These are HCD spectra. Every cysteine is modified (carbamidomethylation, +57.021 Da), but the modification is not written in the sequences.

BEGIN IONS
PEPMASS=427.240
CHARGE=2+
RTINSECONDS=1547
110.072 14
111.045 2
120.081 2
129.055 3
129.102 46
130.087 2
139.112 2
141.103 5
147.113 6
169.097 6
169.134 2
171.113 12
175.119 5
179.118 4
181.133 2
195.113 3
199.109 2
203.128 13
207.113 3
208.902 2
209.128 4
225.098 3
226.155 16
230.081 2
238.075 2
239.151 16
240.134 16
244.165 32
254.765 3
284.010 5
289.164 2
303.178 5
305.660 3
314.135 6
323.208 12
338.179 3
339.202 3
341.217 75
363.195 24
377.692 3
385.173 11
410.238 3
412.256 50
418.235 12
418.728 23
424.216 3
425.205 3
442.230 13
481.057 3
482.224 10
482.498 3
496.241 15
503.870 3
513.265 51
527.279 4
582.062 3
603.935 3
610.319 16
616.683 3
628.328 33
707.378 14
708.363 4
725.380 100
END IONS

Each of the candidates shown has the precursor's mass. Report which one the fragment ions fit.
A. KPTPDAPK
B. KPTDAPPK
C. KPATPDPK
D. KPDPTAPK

B. Matches among the b and y ions: 10 for A, 14 for B, 9 for C and 9 for D.

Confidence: very high
Explained peaks: 147.113 y1, 244.165 y2, 341.217 y3, 412.256 y4, 527.279 y5, 628.328 y6, 725.380 y7, 363.195 y7++, 226.155 b2, 442.230 b4, 513.265 b5, 610.319 b6, 305.660 b6++, 707.378 b7, 129.102 y1-H2O, 130.087 y1-NH3, 323.208 y3-H2O, 708.363 y7-NH3, 209.128 b2-NH3, 424.216 b4-H2O, 425.205 b4-NH3, 496.241 b5-NH3, 418.235 precursor-H2O++, 418.728 precursor-NH3++, 141.103 int. AP-CO, 169.097 int. AP, 171.113 int. PT-CO, 195.113 int. PP, 199.109 int. PT, 314.135 int. PTD, 385.173 int. PTDA, 482.224 int. PTDAP